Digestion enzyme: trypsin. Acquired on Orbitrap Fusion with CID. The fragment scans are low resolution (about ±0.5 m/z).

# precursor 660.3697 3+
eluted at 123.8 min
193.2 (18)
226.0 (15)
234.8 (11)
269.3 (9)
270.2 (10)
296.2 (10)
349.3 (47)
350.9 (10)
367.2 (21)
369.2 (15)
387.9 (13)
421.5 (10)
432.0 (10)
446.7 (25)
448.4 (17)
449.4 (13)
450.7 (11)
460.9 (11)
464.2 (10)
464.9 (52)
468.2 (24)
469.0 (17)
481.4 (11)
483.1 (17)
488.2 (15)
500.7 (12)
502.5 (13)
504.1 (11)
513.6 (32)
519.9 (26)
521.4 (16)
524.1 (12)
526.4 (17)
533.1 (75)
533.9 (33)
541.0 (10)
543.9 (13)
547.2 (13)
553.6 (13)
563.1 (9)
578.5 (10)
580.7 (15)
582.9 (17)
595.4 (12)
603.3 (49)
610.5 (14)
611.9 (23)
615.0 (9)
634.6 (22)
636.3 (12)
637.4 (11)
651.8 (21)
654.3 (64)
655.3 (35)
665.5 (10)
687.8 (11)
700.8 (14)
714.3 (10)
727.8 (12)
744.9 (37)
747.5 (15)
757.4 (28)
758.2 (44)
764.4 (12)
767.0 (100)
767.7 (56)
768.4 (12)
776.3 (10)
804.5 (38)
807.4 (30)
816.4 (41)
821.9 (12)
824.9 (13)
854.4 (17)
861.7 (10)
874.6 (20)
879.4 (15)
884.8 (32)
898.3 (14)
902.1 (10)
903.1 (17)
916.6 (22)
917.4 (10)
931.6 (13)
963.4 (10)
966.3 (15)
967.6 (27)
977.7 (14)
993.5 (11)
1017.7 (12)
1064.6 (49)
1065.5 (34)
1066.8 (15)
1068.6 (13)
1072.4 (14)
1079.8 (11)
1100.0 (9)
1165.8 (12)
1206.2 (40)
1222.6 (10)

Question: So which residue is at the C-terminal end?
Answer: H, that is, histidine.

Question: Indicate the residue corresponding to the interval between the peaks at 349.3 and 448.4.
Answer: The peaks are 99.1 apart, matching valine (V) with residue mass 99.1.

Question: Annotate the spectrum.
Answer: 269.3 = y2 +LH, 654.3 = y6, 967.6 = y9 +SLL, 1064.6 = y10 +P, 533.1 = y10++, 1165.8 = y11 +T, 1222.6 = y12 +G, 611.9 = y12++, 816.4 = y16++, 349.3 = b3 +GYQ, 448.4 = b4 +V, 757.4 = b7 +PVL, 193.2 = a2, 655.3 = y6 isotope, 1065.5 = y10 isotope

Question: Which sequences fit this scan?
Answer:
  GYQVPVLGTPSLLGQSLLH - 0.99

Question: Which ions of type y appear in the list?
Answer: y2, y6, y9, y10, y11, y12 and y16.

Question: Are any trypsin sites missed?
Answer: Zero missed sites.

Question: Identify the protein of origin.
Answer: E3 ubiquitin-protein ligase RBBP6 (RBBP6, Q7Z6E9), residues 463 to 481.